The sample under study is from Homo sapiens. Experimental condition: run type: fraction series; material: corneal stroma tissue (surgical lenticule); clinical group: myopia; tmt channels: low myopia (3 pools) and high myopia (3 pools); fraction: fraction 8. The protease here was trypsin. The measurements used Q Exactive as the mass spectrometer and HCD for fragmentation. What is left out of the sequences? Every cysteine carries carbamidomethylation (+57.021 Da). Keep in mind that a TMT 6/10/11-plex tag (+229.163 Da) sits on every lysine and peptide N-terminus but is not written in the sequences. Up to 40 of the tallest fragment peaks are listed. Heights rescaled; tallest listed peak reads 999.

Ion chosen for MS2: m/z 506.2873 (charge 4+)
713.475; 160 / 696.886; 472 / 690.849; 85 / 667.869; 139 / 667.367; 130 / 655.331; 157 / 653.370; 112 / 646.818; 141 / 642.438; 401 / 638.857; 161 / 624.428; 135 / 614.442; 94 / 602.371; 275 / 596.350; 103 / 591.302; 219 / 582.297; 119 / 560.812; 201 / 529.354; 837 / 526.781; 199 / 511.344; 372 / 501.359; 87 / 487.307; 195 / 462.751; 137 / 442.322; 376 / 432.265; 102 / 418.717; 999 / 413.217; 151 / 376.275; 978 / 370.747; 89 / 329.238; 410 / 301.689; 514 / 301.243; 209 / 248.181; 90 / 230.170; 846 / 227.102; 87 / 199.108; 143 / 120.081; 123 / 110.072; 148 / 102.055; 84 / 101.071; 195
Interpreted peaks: -
Plausible peptides: no confident match
Neutral mass: 2021.120 Da